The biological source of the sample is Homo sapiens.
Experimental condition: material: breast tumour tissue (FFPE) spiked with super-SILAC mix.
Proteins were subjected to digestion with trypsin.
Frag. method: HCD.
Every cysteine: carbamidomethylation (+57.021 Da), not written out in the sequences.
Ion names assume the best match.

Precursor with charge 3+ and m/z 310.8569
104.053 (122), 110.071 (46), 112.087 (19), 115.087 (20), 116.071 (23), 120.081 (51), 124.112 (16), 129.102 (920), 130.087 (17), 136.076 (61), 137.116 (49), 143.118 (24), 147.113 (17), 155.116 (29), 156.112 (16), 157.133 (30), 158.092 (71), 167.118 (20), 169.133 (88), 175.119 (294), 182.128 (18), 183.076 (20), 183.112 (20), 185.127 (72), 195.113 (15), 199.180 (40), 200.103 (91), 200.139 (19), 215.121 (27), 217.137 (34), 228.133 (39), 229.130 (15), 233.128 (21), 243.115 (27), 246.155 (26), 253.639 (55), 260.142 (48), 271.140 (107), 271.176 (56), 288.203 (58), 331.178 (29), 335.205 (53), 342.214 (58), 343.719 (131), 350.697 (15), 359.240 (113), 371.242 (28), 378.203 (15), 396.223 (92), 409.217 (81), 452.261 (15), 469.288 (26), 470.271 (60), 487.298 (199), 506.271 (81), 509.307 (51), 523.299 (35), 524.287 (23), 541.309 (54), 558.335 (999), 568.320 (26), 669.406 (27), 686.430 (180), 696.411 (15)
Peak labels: 175.119 (y1); 288.203 (y2); 359.240 (y3); 487.298 (y4); 558.335 (y5); 686.430 (y6); 343.719 (y6++); 158.092 (y1-NH3); 271.176 (y2-NH3); 342.214 (y3-NH3); 469.288 (y4-H2O); 470.271 (y4-NH3); 541.309 (y5-NH3); 669.406 (y6-NH3); 335.205 (y6-NH3++); 217.137 (a2); 157.133 (internal AL-CO); 185.127 (internal AL); 200.103 (internal AQ); 200.139 (internal KA); 260.142 (internal MK); 271.140 (internal AQA); 331.178 (internal MKA); 104.053 (imm M); 112.087 (imm R-NH3)
Potential peptides:
  IMKAQALR	0.99
PTMs: none
Calculated monoisotopic mass: 929.5481 Da
Precursor error: +0.9 ppm
Share of listed intensity explained: 57%
Observed mass: 929.549 Da